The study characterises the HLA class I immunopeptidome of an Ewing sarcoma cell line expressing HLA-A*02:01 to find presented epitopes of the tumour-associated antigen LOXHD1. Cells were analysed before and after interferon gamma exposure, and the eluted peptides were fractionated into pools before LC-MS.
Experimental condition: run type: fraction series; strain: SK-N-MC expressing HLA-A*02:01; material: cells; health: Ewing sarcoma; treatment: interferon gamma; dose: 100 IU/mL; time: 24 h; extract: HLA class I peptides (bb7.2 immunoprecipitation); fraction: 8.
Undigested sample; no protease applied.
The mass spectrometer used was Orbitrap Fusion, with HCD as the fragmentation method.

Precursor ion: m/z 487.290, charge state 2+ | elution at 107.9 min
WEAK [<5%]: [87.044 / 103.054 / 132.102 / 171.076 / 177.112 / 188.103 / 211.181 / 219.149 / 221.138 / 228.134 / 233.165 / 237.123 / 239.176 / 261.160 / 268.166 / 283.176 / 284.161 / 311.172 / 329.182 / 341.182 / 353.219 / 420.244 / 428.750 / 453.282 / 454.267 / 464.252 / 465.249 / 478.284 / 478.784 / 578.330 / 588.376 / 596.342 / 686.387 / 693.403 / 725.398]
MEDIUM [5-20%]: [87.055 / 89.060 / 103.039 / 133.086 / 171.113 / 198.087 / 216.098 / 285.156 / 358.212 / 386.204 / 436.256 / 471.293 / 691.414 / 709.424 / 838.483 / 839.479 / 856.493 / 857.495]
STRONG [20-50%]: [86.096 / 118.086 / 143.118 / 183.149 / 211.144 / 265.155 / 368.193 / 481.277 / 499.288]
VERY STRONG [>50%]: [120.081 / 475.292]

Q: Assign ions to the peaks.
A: 118.09 [y1] | 265.16 [y2] | 475.29 [y4] | 588.38 [y5] | 171.11 [b2] | 285.16 [b3] | 386.20 [b4] | 499.29 [b5] | 596.34 [b6] | 709.42 [b7] | 856.49 [b8] | 368.19 [b4-H2O] | 481.28 [b5-H2O] | 578.33 [b6-H2O] | 691.41 [b7-H2O] | 838.48 [b8-H2O] | 143.12 [a2] | 471.29 [a5] | 478.28 [precursor-H2O 2+] | 183.15 [internal-IP-CO] | 188.10 [internal-NT-CO] | 198.09 [internal-NT-H2O] | 211.14 [internal-IP] | 216.10 [internal-NT] | 228.13 [internal-LN] | 233.17 [internal-LF-CO] | 261.16 [internal-LF] | 311.17 [internal-LNT-H2O] | 329.18 [internal-LNT] | 358.21 [internal-PLF] | 86.10 [imm(L/I)] | 87.06 [imm(N)] | 120.08 [imm(F)] | 857.50 [b8 isotope]

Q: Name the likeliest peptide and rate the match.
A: GLNTIPLFV
Conf.: almost certain, 99%

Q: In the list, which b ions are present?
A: b2, b3, b4, b5, b6, b7 and b8.

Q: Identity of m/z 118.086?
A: m/z 118.086 is identified as y1, representing the last residue (V), charge 1+.